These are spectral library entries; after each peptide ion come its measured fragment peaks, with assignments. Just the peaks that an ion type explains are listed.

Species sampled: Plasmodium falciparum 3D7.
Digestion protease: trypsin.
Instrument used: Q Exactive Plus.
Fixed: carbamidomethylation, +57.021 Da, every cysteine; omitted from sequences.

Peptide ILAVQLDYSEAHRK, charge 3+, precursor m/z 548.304
101.072 24 Imm-Q
102.056 5 Imm-E
110.072 14 Imm-H
129.103 34 y(1)-H2O
130.087 6 y(1)-NH3
136.076 40 Imm-Y
143.118 25 int. AV-CO
147.113 12 y(1)
157.134 6 int. LA-CO
171.113 17 int. AV
185.129 8 int. LA
199.181 100 a(2)
214.156 8 int. QL-CO
227.176 50 b(2)
228.135 17 int. VQ
242.150 15 int. QL
251.103 6 int. YS
298.213 12 b(3)
299.172 28 int. AVQ
303.213 7 y(2)
341.221 7 int. VQL
357.179 7 int. QLD
440.272 7 y(3)
445.731 7 y(7)++
503.242 7 y(8)++
511.311 14 y(4)
559.784 15 y(9)++
614.808 17 y(10)-H2O++
615.303 44 y(10)-NH3++
623.813 25 y(10)++
640.358 10 y(5)
673.350 24 y(11)++
708.867 57 y(12)++
727.387 22 y(6)
765.411 16 y(13)++
890.448 26 y(7)
1005.479 43 y(8)
1118.562 35 y(9)
1246.626 11 y(10)
Est. probability: 99%